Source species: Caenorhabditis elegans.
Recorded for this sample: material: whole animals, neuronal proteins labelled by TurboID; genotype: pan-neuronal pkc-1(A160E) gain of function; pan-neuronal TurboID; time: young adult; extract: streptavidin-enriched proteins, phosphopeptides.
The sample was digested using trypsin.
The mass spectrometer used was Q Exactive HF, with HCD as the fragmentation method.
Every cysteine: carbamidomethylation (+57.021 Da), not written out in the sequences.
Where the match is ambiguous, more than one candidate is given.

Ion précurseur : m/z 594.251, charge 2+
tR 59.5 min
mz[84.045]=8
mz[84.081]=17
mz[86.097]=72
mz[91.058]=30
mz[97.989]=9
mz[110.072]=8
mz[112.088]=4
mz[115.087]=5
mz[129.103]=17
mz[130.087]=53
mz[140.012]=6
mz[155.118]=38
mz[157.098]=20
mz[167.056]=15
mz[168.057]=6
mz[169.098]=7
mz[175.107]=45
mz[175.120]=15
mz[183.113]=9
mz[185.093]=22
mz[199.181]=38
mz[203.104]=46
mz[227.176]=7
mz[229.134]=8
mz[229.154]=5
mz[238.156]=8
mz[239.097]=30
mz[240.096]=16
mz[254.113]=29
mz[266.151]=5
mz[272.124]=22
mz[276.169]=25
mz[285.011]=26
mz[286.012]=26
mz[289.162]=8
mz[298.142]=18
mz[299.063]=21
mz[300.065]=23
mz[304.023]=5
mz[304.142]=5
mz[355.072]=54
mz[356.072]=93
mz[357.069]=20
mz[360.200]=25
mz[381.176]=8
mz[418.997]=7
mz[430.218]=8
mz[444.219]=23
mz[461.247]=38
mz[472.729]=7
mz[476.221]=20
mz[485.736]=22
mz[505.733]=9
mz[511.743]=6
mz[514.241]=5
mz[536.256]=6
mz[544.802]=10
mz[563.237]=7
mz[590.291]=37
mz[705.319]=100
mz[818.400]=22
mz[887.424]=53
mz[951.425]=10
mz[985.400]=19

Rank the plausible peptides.
#1 TTS[+79.9663]IDETANR - very high

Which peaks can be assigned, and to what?
84.045 = imm E-H2O; 86.097 = imm L/I; 112.088 = imm R-NH3; 175.107 = a(2); 175.120 = y(1); 185.093 = b(2)-H2O; 203.104 = b(2); 272.124 = b(3)-H3PO4; 289.162 = y(2); 360.200 = y(3); 444.219 = y(4)-NH3; 461.247 = y(4); 590.291 = y(5); 705.319 = y(6); 818.400 = y(7); 887.424 = y(8)-H3PO4; 985.400 = y(8)

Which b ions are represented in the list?
b2.

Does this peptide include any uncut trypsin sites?
No missed sites.

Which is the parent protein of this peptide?
Protein kinase domain-containing protein (ttbk-7, Q22033), residues 621 to 630.